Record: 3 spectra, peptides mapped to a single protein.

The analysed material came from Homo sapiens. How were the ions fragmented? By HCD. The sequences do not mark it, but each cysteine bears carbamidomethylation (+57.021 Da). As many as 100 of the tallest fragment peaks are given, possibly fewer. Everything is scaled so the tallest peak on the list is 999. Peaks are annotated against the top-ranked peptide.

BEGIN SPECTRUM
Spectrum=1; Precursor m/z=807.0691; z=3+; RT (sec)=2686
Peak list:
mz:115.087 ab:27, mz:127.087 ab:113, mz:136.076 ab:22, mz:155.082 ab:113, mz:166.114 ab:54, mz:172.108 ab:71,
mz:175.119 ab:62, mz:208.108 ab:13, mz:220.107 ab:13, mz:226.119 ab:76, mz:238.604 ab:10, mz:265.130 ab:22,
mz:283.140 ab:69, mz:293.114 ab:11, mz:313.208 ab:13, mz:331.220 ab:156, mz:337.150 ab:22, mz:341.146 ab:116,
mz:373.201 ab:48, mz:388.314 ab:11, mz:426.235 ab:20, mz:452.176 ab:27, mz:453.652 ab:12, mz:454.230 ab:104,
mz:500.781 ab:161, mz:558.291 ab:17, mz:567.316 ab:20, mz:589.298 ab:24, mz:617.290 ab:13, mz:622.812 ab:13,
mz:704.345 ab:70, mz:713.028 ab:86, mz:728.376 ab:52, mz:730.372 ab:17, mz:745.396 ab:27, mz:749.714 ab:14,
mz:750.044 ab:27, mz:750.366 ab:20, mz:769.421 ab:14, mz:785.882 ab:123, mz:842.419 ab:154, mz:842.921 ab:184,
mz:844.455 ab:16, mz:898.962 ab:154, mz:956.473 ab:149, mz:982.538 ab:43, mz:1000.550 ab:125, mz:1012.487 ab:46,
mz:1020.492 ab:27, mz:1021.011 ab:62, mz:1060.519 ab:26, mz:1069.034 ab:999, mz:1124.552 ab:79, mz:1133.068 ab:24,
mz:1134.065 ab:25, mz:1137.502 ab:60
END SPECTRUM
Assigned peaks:
y1 +R: 175.119
y2 +R: 331.220
y2++: 166.114
y6: 745.396
y6++: 373.201
y7 +V: 844.455
y9 +GV: 1000.550
y9++: 500.781
y10++ +D: 558.291
y11++ +E: 622.812
y12++ +Y: 704.345
y13++ +Y: 785.882
y14++ +I: 842.419
y15++ +I: 898.962
y16++ +D: 956.473
y17++ +Q: 1020.492
y18++ +P: 1069.034
y18+++: 713.028
y19++ +Q: 1133.068
b2 +GP: 155.082
b3 +Q: 283.140
y2-H2O: 313.208
y6-NH3: 728.376
y9-H2O: 982.538
y18-NH3++: 1060.519
y19-NH3++: 1124.552
b3-H2O: 265.130
a2: 127.087
int(PQ): 226.119
int(YE): 293.114
int(PQD): 341.146
int(PQDI): 454.230
int(PQDII): 567.316
int(PQDIIY): 730.372
imm Y: 136.076
y14++ M+1: 842.921
Rank 1: GPQPQDIIYYEDGVVPTTDRR, high

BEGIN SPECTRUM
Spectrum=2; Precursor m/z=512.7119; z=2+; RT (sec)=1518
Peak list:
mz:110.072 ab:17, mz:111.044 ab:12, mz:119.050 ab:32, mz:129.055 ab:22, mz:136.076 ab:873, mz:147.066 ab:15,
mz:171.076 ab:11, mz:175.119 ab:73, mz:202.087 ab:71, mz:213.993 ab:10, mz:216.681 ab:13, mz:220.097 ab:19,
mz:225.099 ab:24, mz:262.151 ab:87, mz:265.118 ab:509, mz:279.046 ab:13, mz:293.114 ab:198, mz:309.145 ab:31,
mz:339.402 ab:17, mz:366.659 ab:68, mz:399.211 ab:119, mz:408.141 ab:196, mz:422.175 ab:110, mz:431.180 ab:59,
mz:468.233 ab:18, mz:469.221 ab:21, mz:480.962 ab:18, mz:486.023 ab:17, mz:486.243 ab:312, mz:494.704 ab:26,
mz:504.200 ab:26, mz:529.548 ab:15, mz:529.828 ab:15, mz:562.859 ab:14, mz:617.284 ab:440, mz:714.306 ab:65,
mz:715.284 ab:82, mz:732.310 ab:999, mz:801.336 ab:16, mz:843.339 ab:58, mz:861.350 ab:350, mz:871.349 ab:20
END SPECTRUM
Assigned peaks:
y1 +R: 175.119
y2 +S: 262.151
y3 +H: 399.211
y4 +S: 486.243
y5 +M: 617.284
y5++: 309.145
y6 +D: 732.310
y6++: 366.659
y7 +E: 861.350
y7++: 431.180
b2 +YE: 293.114
b3 +D: 408.141
y4-H2O: 468.233
y4-NH3: 469.221
y6-H2O: 714.306
y6-NH3: 715.284
y7-H2O: 843.339
y7-H2O++: 422.175
a2: 265.118
parent-NH3++: 504.200
int(SH): 225.099
imm H: 110.072
imm Y: 136.076
Rank 1: YEDMSHSR, high

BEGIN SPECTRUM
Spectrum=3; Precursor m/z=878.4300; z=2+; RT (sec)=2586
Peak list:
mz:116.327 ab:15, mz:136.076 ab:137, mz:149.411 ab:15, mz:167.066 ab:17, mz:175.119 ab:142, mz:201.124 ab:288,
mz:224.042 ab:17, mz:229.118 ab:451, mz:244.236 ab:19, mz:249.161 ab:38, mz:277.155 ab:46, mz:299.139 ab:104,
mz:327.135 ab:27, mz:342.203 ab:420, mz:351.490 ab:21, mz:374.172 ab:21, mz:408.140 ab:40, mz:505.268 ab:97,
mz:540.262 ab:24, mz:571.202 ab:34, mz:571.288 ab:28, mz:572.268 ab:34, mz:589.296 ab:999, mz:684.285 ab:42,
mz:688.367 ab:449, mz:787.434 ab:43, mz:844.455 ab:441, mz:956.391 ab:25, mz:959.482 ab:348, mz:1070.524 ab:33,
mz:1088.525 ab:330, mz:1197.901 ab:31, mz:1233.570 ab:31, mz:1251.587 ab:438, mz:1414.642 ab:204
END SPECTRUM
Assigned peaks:
y1 +R: 175.119
y5: 589.296
y6 +V: 688.367
y7 +V: 787.434
y8 +G: 844.455
y9 +D: 959.482
y10 +E: 1088.525
y11 +Y: 1251.587
y12 +Y: 1414.642
b2 +DI: 229.118
b3 +I: 342.203
b4 +Y: 505.268
y3-NH3: 374.172
y5-H2O: 571.288
y5-NH3: 572.268
y10-H2O: 1070.524
y11-H2O: 1233.570
a2: 201.124
int(IY-CO): 249.161
int(IY): 277.155
int(YY-CO): 299.139
int(YY): 327.135
int(YED): 408.140
int(YYED): 571.202
imm Y: 136.076
Rank 1: DIIYYEDGVVPTTDR, high

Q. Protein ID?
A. T-cell antigen CD7 (CD7, P09564).

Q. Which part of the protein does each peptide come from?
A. GPQPQDIIYYEDGVVPTTDRR (63-83), DIIYYEDGVVPTTDR (68-82), YEDMSHSR (222-229).

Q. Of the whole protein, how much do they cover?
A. They account for 29 of the protein's 240 residues (12%).